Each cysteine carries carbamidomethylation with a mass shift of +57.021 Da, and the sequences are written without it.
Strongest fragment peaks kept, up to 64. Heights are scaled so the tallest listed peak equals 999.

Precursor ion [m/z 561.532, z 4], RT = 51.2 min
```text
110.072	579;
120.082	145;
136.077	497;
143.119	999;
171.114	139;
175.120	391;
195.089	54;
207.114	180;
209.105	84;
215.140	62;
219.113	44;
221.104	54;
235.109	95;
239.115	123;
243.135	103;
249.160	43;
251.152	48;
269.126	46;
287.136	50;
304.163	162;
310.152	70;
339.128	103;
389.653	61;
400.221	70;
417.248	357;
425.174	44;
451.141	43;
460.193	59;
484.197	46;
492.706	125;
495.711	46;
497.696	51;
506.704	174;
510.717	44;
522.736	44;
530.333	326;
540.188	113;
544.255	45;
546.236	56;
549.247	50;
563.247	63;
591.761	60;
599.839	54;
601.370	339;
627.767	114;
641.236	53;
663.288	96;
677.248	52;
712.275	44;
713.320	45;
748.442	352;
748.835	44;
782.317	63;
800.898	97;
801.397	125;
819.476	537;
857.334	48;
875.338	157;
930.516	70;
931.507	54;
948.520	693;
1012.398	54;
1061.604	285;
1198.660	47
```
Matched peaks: 175.120: y(1), 304.163: y(2), 417.248: y(3), 530.333: y(4), 601.370: y(5), 748.442: y(6), 819.476: y(7), 948.520: y(8), 1061.604: y(9), 1198.660: y(10), 599.839: y(10)(2+), 591.761: b(10)(2+), 287.136: y(2)-17, 930.516: y(8)-18, 207.114: internal YA-28, 209.105: internal HA, 215.140: internal LE-28, 219.113: internal AF, 221.104: internal TH-18, 235.109: internal YA, 239.115: internal TH, 243.135: internal LE, 251.152: internal HL, 310.152: internal ATH, 110.072: immonium H, 120.082: immonium F, 136.077: immonium Y
Likeliest peptide: [Acetyl]-LYATHACGEHLEAFALLER
Estimated confidence: 0.99
Not ruled out: n/a
Calculated monoisotopic mass: 2242.0841 Da; Intensity explained: 62%; Cleavages seen: 10 of 18; Precursor neutral mass: 2242.099 Da

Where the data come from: The sample is from Homo sapiens. Fragmentation by HCD.